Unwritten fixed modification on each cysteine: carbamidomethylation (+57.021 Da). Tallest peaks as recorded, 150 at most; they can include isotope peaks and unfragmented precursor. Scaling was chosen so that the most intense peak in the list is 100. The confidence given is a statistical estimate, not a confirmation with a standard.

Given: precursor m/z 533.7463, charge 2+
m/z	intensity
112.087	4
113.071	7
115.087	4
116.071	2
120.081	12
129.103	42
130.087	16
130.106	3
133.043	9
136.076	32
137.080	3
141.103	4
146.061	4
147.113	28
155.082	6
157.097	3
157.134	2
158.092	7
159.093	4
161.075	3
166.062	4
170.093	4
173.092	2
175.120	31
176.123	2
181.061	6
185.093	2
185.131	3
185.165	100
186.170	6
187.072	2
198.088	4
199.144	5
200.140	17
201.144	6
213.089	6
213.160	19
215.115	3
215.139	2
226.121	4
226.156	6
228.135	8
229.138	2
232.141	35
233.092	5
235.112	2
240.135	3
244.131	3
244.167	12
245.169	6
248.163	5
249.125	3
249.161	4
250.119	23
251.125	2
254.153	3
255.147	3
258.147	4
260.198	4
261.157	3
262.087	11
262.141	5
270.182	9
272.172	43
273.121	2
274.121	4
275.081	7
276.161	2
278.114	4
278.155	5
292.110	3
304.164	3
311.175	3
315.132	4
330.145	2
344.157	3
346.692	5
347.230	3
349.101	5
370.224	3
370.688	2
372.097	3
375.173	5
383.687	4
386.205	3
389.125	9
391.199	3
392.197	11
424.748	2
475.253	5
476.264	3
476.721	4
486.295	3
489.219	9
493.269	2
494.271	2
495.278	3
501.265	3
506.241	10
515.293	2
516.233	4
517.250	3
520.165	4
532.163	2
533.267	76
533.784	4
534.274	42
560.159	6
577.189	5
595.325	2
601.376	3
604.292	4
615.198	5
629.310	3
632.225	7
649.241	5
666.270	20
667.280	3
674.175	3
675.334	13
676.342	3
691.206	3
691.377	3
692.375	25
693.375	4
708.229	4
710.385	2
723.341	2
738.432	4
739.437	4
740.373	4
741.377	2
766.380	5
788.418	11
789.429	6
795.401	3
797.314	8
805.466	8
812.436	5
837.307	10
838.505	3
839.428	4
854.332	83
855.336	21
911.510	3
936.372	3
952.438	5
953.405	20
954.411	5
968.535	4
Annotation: y1 at 147.113; y2 at 278.155; y3 at 392.197; y4 at 506.241; y5 at 666.270; y6 at 797.314; y7 at 854.332; y8 at 953.405; b2 at 213.160; b3 at 270.182; y1-H2O at 129.103; y1-NH3 at 130.087; y3-NH3 at 375.173; y4-NH3 at 489.219; y5-NH3 at 649.241; y7-NH3 at 837.307; y8-NH3 at 936.372; a2 at 185.165; int(GMC) at 349.101; int(CNN) at 389.125; int(MCNN) at 520.165; imm. C(cam) at 133.043; y1-H2O iso1 at 130.106; a2 iso1 at 186.170; y7 iso1 at 855.336; y8 iso1 at 954.411
Peptide: IVGMCNNMK, probability 0.99
Calculated mass: 1065.4769 Da; Mass error: +1.0 ppm; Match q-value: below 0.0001; Precursor neutral mass: 1065.478 Da

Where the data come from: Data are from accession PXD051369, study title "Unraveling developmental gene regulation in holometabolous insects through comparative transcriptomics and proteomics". Taxonomy: Bombyx mori. Sample details: material: whole animal; time: pupa, day 3 post-pupation; stage: pupa. The protein sample was treated with trypsin for digestion. Acquisition details: instrument Orbitrap Exploris 480, fragmentation HCD.